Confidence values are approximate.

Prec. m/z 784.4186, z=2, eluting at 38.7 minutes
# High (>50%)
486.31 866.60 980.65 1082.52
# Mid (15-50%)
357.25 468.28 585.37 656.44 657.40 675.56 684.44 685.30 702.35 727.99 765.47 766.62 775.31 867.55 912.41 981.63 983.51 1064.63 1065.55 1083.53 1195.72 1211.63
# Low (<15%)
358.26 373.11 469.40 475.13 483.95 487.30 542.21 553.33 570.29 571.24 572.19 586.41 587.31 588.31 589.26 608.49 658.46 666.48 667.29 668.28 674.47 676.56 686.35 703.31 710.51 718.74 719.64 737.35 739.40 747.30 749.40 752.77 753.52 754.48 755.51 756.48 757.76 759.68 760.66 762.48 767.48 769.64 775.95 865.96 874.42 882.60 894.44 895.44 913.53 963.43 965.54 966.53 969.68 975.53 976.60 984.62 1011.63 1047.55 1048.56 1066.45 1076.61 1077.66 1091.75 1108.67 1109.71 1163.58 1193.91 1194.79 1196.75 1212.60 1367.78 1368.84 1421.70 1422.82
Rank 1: ISGDSQNPIAVEPIK, probability 0.99
Formula: C68H114N18O24
Precursor error: -1.7 ppm
Share of listed intensity explained: 74%
Bond coverage: 12 of 14
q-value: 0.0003
Stretches of unproven order: G3-D4, P13-I14
Assigned peaks:
m/z 357.25: y3
m/z 358.26: y3 13C
m/z 373.11: b4
m/z 468.28: y4-H2O
m/z 469.40: y4-H2O 13C
m/z 486.31: y4
m/z 487.30: y4 13C
m/z 570.29: b6-H2O
m/z 571.24: b6-NH3
m/z 572.19: b6-NH3 13C
m/z 585.37: y5
m/z 586.41: y5 13C
m/z 588.31: b6
m/z 589.26: b6 13C
m/z 656.44: y6
m/z 657.40: y6 13C
m/z 675.56: y13-H2O++
m/z 684.44: y13++ or b7-H2O
m/z 702.35: b7
m/z 703.31: b7 13C
m/z 727.99: y14++
m/z 769.64: y7
m/z 775.31: precursor-H2O++
m/z 866.60: y8
m/z 867.55: y8 13C
m/z 894.44: b9-H2O
m/z 895.44: b9-NH3
m/z 912.41: b9
m/z 913.53: b9 13C
m/z 965.54: b10-H2O
m/z 980.65: y9
m/z 981.63: y9 13C
m/z 983.51: b10
m/z 984.62: b10 13C
m/z 1064.63: b11-H2O
m/z 1065.55: b11-NH3
m/z 1066.45: b11-NH3 13C
m/z 1082.52: b11
m/z 1083.53: b11 13C
m/z 1108.67: y10
m/z 1109.71: y10 13C
m/z 1195.72: y11
m/z 1196.75: y11 13C
m/z 1211.63: b12
m/z 1212.60: b12 13C
m/z 1367.78: y13
m/z 1368.84: y13 13C
m/z 1421.70: b14
m/z 1422.82: b14 13C

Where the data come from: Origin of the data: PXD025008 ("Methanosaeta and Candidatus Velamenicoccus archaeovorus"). Sample details: run type: fraction series; organism: Methanosaeta and Candidatus Velamenicoccus archaeovorus (enrichment culture); material: cells; medium: methanogenic medium with limonene as carbon source; fraction: gel slice 10. The proteins were cleaved with trypsin. Mass spectrometer: LTQ Orbitrap Velos. Fragmentation method: CID. Fragment masses are of low resolution, good to about 0.5 m/z.